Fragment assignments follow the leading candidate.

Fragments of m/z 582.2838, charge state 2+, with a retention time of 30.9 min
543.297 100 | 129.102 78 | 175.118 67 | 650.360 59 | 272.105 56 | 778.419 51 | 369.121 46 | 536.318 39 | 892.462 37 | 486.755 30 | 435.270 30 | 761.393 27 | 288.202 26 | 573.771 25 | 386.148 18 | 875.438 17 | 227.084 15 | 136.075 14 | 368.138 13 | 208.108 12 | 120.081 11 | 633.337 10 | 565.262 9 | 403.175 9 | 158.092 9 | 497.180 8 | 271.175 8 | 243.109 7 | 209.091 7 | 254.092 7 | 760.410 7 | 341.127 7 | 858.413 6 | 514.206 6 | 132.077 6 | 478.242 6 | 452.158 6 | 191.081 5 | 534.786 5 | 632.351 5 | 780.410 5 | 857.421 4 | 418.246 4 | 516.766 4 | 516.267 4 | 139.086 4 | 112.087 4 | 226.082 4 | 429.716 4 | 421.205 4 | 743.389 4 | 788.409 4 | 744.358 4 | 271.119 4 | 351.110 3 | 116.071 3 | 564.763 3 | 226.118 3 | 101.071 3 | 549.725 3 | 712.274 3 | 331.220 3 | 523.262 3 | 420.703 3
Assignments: 175.118: y1 +R, 288.202: y2 +L, 435.270: y3 +F, 536.318: y4 +T, 650.360: y5 +N, 778.419: y6 +Q, 892.462: y7 +N, 272.105: b2 +C[Pyro-carbamidomethyl]K, 386.148: b3 +N, 514.206: b4 +Q, 158.092: y1-NH3, 271.175: y2-NH3, 418.246: y3-NH3, 632.351: y5-H2O, 633.337: y5-NH3, 760.410: y6-H2O, 761.393: y6-NH3, 875.438: y7-NH3, 254.092: b2-H2O, 368.138: b3-H2O, 369.121: b3-NH3, 497.180: b4-NH3, 712.274: b6-NH3, 573.771: p-NH3(2+), 243.109: internal NQ, 101.071: immonium Q, 112.087: immonium R-NH3, 120.081: immonium F
Suggested sequence: C[Pyro-carbamidomethyl]KNQNTFLR, 0.75
Measured neutral mass: 1162.553 Da

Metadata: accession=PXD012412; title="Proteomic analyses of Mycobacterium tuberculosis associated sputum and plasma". The study covers Mycobacterium tuberculosis and Homo sapiens. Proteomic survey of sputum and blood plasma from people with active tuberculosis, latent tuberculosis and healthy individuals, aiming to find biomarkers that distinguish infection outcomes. Recorded for this sample: extract: FASP tryptic digest. The enzyme used for digestion was trypsin. The instrument in this experiment was Q Exactive; ions were fragmented by HCD.